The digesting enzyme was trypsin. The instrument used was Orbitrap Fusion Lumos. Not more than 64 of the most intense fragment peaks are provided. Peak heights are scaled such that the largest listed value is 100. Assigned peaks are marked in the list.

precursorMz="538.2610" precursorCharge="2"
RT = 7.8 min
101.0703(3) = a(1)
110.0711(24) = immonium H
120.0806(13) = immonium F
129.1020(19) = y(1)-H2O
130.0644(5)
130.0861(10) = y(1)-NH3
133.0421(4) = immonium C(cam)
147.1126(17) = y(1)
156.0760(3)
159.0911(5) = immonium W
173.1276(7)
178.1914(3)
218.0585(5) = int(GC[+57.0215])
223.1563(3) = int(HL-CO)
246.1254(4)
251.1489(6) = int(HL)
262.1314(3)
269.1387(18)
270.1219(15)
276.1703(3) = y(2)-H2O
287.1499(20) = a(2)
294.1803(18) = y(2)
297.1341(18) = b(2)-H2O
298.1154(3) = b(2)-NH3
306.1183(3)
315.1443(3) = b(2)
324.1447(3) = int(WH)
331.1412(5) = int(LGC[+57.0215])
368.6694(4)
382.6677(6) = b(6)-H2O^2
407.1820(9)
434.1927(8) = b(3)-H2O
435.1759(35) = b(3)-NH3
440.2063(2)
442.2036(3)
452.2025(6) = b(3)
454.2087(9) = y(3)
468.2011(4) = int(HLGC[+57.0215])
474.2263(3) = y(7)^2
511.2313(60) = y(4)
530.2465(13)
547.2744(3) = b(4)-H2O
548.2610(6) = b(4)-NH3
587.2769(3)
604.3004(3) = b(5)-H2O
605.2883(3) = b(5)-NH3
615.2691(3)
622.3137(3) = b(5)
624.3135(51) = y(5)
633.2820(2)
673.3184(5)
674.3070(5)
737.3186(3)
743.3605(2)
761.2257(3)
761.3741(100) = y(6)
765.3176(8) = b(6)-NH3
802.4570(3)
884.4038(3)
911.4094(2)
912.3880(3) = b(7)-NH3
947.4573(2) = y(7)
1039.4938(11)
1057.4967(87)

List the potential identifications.
- QWHLGC[+57.0215]FK, probability 0.99

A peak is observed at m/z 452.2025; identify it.
m/z: 452.2025 | Ion: b(3) | Description: the first 3 residues (QWH), charge 1+